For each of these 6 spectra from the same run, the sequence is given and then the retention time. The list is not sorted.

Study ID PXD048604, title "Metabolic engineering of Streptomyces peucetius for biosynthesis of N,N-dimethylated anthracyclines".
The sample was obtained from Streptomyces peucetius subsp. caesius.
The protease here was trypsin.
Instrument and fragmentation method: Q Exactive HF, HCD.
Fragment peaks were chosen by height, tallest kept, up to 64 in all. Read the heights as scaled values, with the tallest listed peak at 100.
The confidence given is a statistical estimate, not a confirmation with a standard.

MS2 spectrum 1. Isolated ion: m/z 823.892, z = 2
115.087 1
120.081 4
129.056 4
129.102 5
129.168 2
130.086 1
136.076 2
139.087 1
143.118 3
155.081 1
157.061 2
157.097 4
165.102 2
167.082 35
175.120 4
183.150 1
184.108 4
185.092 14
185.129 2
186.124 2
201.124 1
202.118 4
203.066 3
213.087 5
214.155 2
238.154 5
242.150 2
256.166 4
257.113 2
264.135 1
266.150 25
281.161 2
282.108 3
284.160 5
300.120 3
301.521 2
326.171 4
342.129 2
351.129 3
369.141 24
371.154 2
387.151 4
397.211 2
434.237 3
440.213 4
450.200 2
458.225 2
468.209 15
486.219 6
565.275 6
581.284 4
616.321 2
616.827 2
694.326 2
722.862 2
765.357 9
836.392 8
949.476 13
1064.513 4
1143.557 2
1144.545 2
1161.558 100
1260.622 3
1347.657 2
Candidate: SDPSVPDLAAEMGTTR
Probability: 99%
Fragment annotation:
- y1, 175.120
- y4, 434.237
- y5, 565.275
- y6, 694.326
- y7, 765.357
- y8, 836.392
- y9, 949.476
- y10, 1064.513
- y11, 1161.558
- y11(2+), 581.284
- y12, 1260.622
- y13, 1347.657
- y14(2+), 722.862
- b2, 203.066
- b3, 300.120
- b4, 387.151
- b5, 486.219
- y11-H2O, 1143.557
- y11-NH3, 1144.545
- b3-H2O, 282.108
- b4-H2O, 369.141
- b5-H2O, 468.209
- a5, 458.225
- int(PS-CO), 157.097
- int(PS-H2O), 167.082
- int(PS), 185.092
- int(LA), 185.129
- int(DP), 213.087
- int(LAA), 256.166
- int(PSV-H2O), 266.150
- int(PSV), 284.160
- int(PDL), 326.171
- int(PDLA), 397.211
Elution time: 46.3 minutes

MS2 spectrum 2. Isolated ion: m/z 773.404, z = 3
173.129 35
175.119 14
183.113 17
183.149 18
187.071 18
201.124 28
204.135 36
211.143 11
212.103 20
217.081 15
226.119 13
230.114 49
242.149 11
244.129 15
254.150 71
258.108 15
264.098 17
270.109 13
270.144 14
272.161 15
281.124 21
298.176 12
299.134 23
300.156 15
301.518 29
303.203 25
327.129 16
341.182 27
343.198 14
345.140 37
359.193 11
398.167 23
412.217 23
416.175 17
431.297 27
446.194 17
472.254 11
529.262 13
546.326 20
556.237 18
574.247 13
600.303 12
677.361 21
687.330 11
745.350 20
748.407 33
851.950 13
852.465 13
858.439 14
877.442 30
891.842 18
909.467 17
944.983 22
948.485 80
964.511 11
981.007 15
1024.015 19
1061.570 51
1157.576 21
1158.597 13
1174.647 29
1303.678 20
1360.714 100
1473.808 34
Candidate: ASISAADTQIGELIAEAMDKVGK
Probability: 99%
Fragment annotation:
- y2, 204.135
- y3, 303.203
- y4, 431.297
- y5, 546.326
- y6, 677.361
- y7, 748.407
- y8, 877.442
- y9, 948.485
- y10, 1061.570
- y11, 1174.647
- y12, 1303.678
- y13, 1360.714
- y14, 1473.808
- y16(2+), 851.950
- y17(2+), 909.467
- y18(2+), 944.983
- y20(2+), 1024.015
- b3, 272.161
- b4, 359.193
- b3-H2O, 254.150
- b4-H2O, 341.182
- b5-H2O, 412.217
- int(SI-CO), 173.129
- int(SI-H2O), 183.113
- int(AD), 187.071
- int(SI), 201.124
- int(TQ-H2O), 212.103
- int(DT), 217.081
- int(TQ), 230.114
- int(QI), 242.149
- int(DK), 244.129
- int(AAD), 258.108
- int(IGE), 300.156
- int(DTQ-H2O), 327.129
- int(TQI), 343.198
- int(DTQ), 345.140
- int(ADTQ), 416.175
Elution time: 66.8 minutes

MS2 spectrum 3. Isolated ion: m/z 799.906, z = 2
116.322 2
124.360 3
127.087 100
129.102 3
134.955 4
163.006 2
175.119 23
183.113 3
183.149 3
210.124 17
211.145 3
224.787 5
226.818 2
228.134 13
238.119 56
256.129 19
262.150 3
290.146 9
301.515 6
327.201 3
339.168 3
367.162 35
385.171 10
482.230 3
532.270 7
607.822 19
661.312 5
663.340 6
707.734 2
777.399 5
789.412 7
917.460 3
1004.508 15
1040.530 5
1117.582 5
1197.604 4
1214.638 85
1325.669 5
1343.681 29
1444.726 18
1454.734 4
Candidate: (cam)-PTEPLSQKEIEDR
Probability: 85%
Could also be: something unlisted (15%)
Fragment annotation:
- y1, 175.119
- y2, 290.146
- y4, 532.270
- y5, 661.312
- y6, 789.412
- y7, 917.460
- y8, 1004.508
- y9, 1117.582
- y10, 1214.638
- y10(2+), 607.822
- y11, 1343.681
- y12, 1444.726
- b2, 256.129
- b3, 385.171
- b4, 482.230
- y10-NH3, 1197.604
- y11-H2O, 1325.669
- y11-H2O(2+), 663.340
- b2-H2O, 238.119
- b3-H2O, 367.162
- a1, 127.087
- a2, 228.134
- int(PL-CO), 183.149
- int(PL), 211.145
Elution time: 27.4 minutes

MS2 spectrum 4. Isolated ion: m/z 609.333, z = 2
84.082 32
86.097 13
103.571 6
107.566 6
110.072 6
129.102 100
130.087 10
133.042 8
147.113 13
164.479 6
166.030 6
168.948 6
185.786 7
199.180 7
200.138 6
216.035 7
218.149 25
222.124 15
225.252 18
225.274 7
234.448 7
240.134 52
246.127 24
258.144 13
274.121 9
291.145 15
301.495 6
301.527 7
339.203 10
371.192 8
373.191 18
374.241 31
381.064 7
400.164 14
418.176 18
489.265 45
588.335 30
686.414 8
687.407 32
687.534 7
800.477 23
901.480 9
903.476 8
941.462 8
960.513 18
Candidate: EKC(cam)IVVN(deam)GVAK
Probability: 99%
Fragment annotation:
- y1, 147.113
- y2, 218.149
- y4, 374.241
- y5, 489.265
- y6, 588.335
- y7, 687.407
- y8, 800.477
- y9, 960.513
- b2, 258.144
- b3, 418.176
- y1-H2O, 129.102
- y1-NH3, 130.087
- y2-H2O, 200.138
- b2-H2O, 240.134
- b3-H2O, 400.164
- int(C(cam)I-CO), 246.127
- int(C(cam)I), 274.121
- int(VVN(deam)G), 371.192
- int(C(cam)IV), 373.191
- Imm-K-NH3, 84.082
- Imm-L/I, 86.097
- Imm-C(cam), 133.042
Elution time: 24.5 minutes

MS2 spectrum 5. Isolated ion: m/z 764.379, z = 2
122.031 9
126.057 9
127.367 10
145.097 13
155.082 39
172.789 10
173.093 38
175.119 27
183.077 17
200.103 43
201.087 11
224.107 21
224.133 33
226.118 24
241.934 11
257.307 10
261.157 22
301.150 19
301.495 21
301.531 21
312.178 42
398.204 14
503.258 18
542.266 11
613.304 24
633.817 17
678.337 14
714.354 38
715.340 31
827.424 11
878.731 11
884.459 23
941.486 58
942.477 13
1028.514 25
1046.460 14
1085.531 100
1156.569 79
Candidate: ATAQAGSGGLTATEHR
Probability: 99%
Fragment annotation:
- y1, 175.119
- y2, 312.178
- y4, 542.266
- y5, 613.304
- y6, 714.354
- y8, 884.459
- y9, 941.486
- y10, 1028.514
- y11, 1085.531
- y12, 1156.569
- y14(2+), 678.337
- b2, 173.093
- y13-H2O(2+), 633.817
- b2-H2O, 155.082
- b3-H2O, 226.118
- a2, 145.097
- int(AQ), 200.103
- int(TAQ), 301.150
Elution time: 19.7 minutes

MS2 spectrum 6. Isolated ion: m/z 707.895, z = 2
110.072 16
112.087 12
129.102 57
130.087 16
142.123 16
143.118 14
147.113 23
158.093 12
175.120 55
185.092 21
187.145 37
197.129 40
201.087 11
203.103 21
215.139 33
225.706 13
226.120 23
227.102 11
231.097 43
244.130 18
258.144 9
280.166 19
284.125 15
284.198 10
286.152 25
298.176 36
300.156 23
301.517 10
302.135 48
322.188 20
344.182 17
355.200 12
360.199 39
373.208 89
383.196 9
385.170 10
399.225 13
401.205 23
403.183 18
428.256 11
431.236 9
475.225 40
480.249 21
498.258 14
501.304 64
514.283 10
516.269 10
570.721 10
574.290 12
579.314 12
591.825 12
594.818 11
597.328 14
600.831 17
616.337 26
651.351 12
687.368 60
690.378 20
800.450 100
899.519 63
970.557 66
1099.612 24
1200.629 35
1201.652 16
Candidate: LTTEAVIADKPEK
Probability: 99%
Fragment annotation:
- y1, 147.113
- y3, 373.208
- y4, 501.304
- y5, 616.337
- y6, 687.368
- y6(2+), 344.182
- y7, 800.450
- y8, 899.519
- y9, 970.557
- y10, 1099.612
- y11(2+), 600.831
- y12(2+), 651.351
- b2, 215.139
- b5, 516.269
- y1-H2O, 129.102
- y1-NH3, 130.087
- y2-H2O, 258.144
- y3-H2O, 355.200
- y11-H2O(2+), 591.825
- b2-H2O, 197.129
- b3-H2O, 298.176
- b5-H2O, 498.258
- b6-H2O, 597.328
- a2, 187.145
- int(TT-H2O), 185.092
- int(EA), 201.087
- int(TT), 203.103
- int(PE), 227.102
- int(TE), 231.097
- int(DK), 244.130
- int(TEA-H2O), 284.125
- int(AVI), 284.198
- int(EAV), 300.156
- int(TEA), 302.135
- int(VIAD), 399.225
- int(TEAV), 401.205
- int(TTEA), 403.183
Elution time: 28.2 minutes